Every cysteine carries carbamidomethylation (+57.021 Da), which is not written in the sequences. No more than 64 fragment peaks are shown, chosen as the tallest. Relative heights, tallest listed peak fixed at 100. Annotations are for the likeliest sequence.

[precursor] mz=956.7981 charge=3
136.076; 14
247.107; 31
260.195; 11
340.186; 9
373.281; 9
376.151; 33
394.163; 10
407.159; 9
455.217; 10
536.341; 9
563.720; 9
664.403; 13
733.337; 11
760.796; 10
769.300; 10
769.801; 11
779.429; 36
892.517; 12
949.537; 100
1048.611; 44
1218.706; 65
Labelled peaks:
260.195 → y2
373.281 → y3
536.341 → y4
664.403 → y5
779.429 → y6
892.517 → y7
949.537 → y8
1048.611 → y9
1218.706 → y11
394.163 → b3
733.337 → b6
247.107 → b2-H2O
376.151 → b3-H2O
340.186 → int. EPI
407.159 → int. DQY
455.217 → int. PIED
136.076 → Imm-Y
Possible identities:
- YTEPIEDCPCGNTIGLVGIDQYLLK (prob. 0.90)
PTMs: only the fixed ones | Mass error: +0.1 ppm | Explained intensity: 92% | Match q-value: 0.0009 | Measured neutral mass: 2867.372 Da

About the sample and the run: Virions purified by sucrose gradient, lysed in 0.5% SDS at 65°C, TCA precipitated, reduced with DTT, alkylated with iodoacetamide, trypsin digested; nanoLC-MS/MS on EASY-nLC 1200 with Q Exactive Plus, Mascot search. Experimental condition: organism: Medusavirus; material: purified virus particles; extract: whole virion proteins, tryptic digest; genome: AP018495. enzyme=trypsin. MS/MS acquired on Q Exactive Plus.